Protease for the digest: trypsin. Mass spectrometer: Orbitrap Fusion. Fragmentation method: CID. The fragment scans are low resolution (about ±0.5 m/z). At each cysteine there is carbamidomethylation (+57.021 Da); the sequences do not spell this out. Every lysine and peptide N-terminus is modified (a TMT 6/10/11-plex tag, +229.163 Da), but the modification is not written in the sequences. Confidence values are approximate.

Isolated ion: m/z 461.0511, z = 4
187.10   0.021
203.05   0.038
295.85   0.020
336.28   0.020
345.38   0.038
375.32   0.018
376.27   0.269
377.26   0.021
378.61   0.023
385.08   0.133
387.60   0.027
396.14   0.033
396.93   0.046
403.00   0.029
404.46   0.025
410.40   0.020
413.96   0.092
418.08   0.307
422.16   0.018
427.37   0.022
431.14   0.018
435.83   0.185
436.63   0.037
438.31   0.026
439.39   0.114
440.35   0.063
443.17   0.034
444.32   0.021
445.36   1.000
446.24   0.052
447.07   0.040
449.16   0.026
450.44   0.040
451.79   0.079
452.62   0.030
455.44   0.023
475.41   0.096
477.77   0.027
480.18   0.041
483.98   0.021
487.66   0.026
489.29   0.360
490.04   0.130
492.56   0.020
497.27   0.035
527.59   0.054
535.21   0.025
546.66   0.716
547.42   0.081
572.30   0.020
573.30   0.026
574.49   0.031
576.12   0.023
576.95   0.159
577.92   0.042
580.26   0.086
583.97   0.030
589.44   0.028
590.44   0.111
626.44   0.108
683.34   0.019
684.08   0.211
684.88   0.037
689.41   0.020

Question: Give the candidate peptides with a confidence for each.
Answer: VALKGPQVDVK
Confidence: confident, 98%

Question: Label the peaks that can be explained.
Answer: 376.27 = y1 | 377.26 = y1 13C | 435.83 = b4++ | 475.41 = y2 | 576.95 = b7++ | 590.44 = y3 | 626.44 = b8++ | 684.08 = b9++ | 689.41 = y4

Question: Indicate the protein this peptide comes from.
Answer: Protein AHNAK2 (AHNAK2, Q8IVF2), residues 1094 to 1104.

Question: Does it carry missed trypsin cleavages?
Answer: 1, C-terminal to K4.

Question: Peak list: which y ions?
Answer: y1, y2, y3 and y4.

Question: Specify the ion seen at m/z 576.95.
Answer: The peak at m/z 576.95 comes from b7++, that is, the first 7 residues (VALKGPQ), charge 2+.